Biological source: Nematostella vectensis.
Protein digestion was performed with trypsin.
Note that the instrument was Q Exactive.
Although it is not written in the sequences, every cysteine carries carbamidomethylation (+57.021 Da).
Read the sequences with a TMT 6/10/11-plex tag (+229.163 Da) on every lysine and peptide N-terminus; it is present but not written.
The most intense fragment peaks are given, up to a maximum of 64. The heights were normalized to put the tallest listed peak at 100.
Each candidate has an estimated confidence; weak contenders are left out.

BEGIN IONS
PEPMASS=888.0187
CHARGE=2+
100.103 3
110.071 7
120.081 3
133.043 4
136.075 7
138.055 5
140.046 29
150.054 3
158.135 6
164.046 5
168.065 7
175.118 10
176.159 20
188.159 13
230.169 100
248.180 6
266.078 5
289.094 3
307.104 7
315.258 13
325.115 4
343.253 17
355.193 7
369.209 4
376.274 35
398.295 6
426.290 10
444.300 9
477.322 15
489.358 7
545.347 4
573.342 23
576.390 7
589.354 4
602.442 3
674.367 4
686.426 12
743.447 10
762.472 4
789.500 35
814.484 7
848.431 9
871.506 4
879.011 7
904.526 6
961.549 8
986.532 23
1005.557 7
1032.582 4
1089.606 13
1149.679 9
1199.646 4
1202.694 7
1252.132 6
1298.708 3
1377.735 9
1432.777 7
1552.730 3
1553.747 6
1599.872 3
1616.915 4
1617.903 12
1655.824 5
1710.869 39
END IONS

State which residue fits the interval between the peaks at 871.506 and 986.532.
A difference of 115.026 is observed; it matches asparagine (N) with deamidation, residue mass 115.027.

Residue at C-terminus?
Lysine [K].

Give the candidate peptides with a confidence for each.
ITELGAGN[+0.9840]GGVVTK
Reliability: firm
Other contenders: -

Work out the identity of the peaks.
y_1 +K (376.274); y_2 +T (477.322); y_3 +V (576.390); y_6 +GGV (789.500); y_7 +N[+0.9840] (904.526); y_8 +G (961.549); y_9 +A (1032.582); y_10 +G (1089.606); y_11 +L (1202.694); y_13 +TE (1432.777); b_1 +I (343.253); b_2 +T (444.300); b_3 +E (573.342); b_4 +L (686.426); b_5 +G (743.447); b_6 +A (814.484); b_7 +G (871.506); b_8 +N[+0.9840] (986.532); b_11 +GGV (1199.646); b_12 +V (1298.708); b_2-H2O (426.290); a_1 (315.258); a_3 (545.347); prec-H2O++ (879.011); tag ion (230.169)